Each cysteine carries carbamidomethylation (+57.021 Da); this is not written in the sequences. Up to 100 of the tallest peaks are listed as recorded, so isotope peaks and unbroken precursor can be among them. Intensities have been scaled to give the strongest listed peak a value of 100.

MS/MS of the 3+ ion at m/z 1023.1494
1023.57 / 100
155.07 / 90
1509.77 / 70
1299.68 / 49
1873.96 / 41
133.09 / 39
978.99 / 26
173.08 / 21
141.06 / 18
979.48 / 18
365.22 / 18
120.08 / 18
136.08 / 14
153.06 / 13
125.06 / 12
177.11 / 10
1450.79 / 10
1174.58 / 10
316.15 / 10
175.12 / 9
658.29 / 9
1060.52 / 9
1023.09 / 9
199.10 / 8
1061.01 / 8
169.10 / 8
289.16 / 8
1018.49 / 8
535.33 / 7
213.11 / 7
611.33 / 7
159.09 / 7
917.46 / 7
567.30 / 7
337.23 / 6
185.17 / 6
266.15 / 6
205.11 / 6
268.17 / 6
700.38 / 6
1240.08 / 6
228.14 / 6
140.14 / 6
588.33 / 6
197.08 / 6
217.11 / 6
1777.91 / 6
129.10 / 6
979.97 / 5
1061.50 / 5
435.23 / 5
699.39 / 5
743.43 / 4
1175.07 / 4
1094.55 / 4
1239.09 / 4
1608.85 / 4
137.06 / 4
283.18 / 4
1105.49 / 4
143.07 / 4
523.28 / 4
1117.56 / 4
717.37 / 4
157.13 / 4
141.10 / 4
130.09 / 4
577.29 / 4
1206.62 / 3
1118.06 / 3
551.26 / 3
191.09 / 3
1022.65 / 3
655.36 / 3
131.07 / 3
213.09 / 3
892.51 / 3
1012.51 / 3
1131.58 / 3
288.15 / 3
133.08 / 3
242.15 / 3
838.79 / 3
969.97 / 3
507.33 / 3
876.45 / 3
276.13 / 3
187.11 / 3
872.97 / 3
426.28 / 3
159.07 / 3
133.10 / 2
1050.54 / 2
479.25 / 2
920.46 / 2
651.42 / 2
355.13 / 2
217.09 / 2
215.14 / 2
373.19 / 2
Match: SDLFQEDLYPPTAGPDPALTAEEWLGGR and a sodium ion in place of a proton (+21.982 Da), position not fixed by the fragments - 40%
Precursor neutral mass: 3066.426 Da
Fragment matches: 175.12 is y1, 289.16 is y3, 588.33 is y5, 717.37 is y6, 917.46 is y8, 1018.49 is y9, 1131.58 is y10, 1299.68 is y12, 978.99 is y19(2+), 1060.52 is y20(2+), 1174.58 is y22(2+), 1239.09 is y23(2+), 316.15 is b3, 969.97 is y19-H2O(2+), 288.15 is a3, 228.14 is int(LGG), 120.08 is imm F, 136.08 is imm Y, 159.09 is imm W, 979.48 is y19(2+) 13C, 979.97 is y19(2+) 13C2

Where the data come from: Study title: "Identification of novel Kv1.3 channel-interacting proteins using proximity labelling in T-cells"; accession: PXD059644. Organism: Homo sapiens. Proximity-labelling proteomics to find proteins interacting with the Kv1.3 potassium channel in Jurkat T cells. TurboID was fused to the N or C terminus of Kv1.3, or to a C-terminal fusion lacking the PDZ-binding motif, and stably expressed. Biotinylated proteins (streptavidin pull-down) and whole-cell proteomes were compared with untransduced control cells (n=3 per group). Recorded for this sample: strain: Jurkat clone E6-1; material: cells; medium: RPMI-1640 with 10% FBS. Proteolytic enzyme: trypsin. Instrument: Q Exactive. Fragment m/z values are singly charged equivalents where a charge could be assigned, and as recorded otherwise.